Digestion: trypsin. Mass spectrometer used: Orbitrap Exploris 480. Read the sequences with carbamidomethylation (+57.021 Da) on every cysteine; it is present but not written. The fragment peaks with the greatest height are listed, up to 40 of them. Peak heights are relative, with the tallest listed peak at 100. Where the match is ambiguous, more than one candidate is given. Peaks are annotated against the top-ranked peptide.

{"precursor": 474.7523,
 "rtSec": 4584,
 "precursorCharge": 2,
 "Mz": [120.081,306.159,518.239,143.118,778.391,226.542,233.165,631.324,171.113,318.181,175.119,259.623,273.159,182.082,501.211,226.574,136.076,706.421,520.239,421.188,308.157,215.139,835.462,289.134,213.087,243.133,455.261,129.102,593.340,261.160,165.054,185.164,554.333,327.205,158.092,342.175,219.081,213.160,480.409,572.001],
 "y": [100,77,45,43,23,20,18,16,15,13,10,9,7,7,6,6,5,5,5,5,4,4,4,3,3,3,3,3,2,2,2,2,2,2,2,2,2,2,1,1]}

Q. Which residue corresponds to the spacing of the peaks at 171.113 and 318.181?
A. The observed gap, 147.068, agrees with the residue mass of phenylalanine (F), 147.068.

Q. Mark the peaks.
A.
| m/z | ion |
|---|---|
| 175.119 | y1 +R |
| 306.159 | y2 +M |
| 421.188 | y3 +D |
| 518.239 | y4 +P |
| 259.623 | y4^2 |
| 631.324 | y5 +L |
| 778.391 | y6 +F |
| 171.113 | b2 +GL |
| 318.181 | b3 +F |
| 158.092 | y1-NH3 |
| 289.134 | y2-NH3 |
| 501.211 | y4-NH3 |
| 143.118 | a2 |
| 213.087 | internal PD |
| 233.165 | internal LF-CO |
| 261.160 | internal LF |
| 120.081 | Imm-F |

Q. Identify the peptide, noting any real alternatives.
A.
1. GLFLPDMR (confidence 0.99)

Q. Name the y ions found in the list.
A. y1, y2, y3, y4, y5 and y6.

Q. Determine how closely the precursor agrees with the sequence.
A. The expected m/z is 474.7522, making the error +0.2 ppm.